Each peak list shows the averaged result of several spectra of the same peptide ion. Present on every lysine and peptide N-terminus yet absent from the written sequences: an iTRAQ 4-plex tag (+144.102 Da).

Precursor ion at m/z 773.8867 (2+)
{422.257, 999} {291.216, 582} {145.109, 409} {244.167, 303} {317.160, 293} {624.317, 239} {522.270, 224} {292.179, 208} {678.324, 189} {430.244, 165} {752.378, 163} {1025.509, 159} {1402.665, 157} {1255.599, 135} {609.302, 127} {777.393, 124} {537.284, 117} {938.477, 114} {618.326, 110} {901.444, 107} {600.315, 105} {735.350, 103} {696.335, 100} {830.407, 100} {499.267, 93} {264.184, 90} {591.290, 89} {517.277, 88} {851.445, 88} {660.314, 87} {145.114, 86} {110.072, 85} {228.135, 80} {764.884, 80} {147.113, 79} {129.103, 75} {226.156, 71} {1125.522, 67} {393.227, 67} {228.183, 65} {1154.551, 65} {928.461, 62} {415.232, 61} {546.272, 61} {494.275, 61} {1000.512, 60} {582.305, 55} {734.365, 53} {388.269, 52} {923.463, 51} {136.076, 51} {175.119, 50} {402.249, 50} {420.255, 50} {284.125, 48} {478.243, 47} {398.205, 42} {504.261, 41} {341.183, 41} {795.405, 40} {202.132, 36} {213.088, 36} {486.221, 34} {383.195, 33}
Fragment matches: whole tag at 145.109, internal-VQ at 228.135, a1 at 264.184, y1 at 291.216, b1 at 292.179, b2 at 393.227, y2 at 422.257, a3 at 494.275, b3-H2O at 504.261, b3 at 522.270, y3 at 537.284, b4-H2O at 591.290, b4 at 609.302, y4 at 624.317, b5-H2O at 678.324, b5 at 696.335, y5-H2O at 734.365, y5-NH3 at 735.350, y5 at 752.378, precursor-H2O 2+ at 764.884, b6-H2O at 777.393, b6 at 795.405, y6 at 851.445, b7 at 923.463, y7 at 938.477, y8 at 1025.509, b9 at 1125.522, y9 at 1154.551, y10 at 1255.599
Likeliest peptide: FTESSVQSDMK
Probability: 0.99
Modifications: only the fixed ones; Molecular formula: C60[13C]6H107N15[15N]2O23S; Monoisotopic mass: 1545.7588 Da; Order not shown by the fragments: none

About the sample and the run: This one is from Plasmodium falciparum. Fragmentation type: HCD.